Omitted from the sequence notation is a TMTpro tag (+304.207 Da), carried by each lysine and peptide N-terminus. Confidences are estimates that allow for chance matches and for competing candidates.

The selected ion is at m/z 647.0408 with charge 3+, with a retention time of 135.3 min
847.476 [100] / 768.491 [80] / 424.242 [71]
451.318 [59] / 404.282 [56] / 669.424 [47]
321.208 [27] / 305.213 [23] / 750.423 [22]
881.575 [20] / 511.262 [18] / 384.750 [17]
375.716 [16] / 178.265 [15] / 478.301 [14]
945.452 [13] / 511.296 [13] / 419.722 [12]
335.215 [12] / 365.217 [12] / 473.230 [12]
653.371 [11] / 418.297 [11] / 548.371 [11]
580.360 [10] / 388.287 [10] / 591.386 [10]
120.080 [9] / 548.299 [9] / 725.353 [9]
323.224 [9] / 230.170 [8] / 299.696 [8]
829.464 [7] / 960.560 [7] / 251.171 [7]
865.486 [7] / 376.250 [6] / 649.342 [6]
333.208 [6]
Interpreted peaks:
y9	945.452
y9++	473.230
b1 +V	404.282
b4 +PPA	669.424
b5 +V	768.491
b6 +I	881.575
y5-H3PO4	511.296
y7-H3PO4	653.371
y8-H3PO4	750.423
y8-H3PO4++	375.716
y9-H3PO4	847.476
y9-H3PO4++	424.242
y10-H3PO4	960.560
int(PPAV)	365.217
int(PPAVI)	478.301
int(PPAVII)	591.386
cleaved tag	305.213
What it could be:
* VPPAVIIPPAAPLS[+79.9663]GR (0.95)
PTMs: phosphorylation on S14
Chemical formula: C81[13C]7H149N20[15N]2O24P
Mass error: -1.2 ppm
Bonds covered: 5 of 15
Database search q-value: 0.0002
Measured neutral mass: 1938.101 Da
Stretches of unproven order: P2-A4, P8-R16

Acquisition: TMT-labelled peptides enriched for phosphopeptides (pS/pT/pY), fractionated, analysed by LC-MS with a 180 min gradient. Conditions of this sample: fraction: 1. The proteins had been digested by trypsin. Peptides were fragmented with HCD.